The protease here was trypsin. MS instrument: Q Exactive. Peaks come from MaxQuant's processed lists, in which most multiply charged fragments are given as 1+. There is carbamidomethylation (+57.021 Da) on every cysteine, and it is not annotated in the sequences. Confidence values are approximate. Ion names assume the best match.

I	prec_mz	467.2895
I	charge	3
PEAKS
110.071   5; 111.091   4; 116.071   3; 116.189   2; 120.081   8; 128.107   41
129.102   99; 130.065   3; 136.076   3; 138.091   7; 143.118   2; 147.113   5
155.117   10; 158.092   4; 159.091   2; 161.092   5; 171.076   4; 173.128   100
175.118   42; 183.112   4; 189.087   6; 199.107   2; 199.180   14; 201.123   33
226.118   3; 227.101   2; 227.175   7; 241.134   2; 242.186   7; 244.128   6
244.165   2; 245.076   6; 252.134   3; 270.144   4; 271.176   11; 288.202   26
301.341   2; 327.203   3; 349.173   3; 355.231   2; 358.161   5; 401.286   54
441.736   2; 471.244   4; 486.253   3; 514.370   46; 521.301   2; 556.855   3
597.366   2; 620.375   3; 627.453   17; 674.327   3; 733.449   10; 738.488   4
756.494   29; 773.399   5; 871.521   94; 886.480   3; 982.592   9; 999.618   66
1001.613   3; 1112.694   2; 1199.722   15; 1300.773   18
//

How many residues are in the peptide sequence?
Residues: 12.

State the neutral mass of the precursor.
1398.847 Da, from (m/z − 1.00728) × 3.

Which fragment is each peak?
| m/z | ion |
|---|---|
| 175.118 | y1 +R |
| 288.202 | y2 +I |
| 401.286 | y3 +I |
| 514.370 | y4 +L |
| 627.453 | y5 +L |
| 756.494 | y6 +E |
| 871.521 | y7 +D |
| 999.618 | y8 +K |
| 1112.694 | y9 +L |
| 556.855 | y9++ |
| 1199.722 | y10 +S |
| 1300.773 | y11 +T |
| 201.123 | b2 +VT |
| 773.399 | b7 |
| 886.480 | b8 +L |
| 158.092 | y1-NH3 |
| 271.176 | y2-NH3 |
| 738.488 | y6-H2O |
| 982.592 | y8-NH3 |
| 183.112 | b2-H2O |
| 270.144 | b3-H2O |
| 173.128 | a2 |
| 161.092 | internal-TS-CO |
| 171.076 | internal-TS-H2O |
| 189.087 | internal-TS |
| 199.180 | internal-LL-CO |
| 227.175 | internal-LL |
| 242.186 | internal-LK |
| 244.128 | internal-KD |
| 245.076 | internal-DE |
| 358.161 | internal-DEL |
| 471.244 | internal-DELL |
| 486.253 | internal-LKDE |

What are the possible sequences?
VTSLKDELLIIR (confidence 99%)

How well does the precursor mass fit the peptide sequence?
The m/z calculates to 467.2888, so the error is +1.5 ppm.

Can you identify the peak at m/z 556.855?
What appears at m/z 556.855 is y9++, namely the last 9 residues (LKDELLIIR), charge 2+.

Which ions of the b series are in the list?
b2, b7 and b8.

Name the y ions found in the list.
y1, y2, y3, y4, y5, y6, y7, y8, y9, y10 and y11.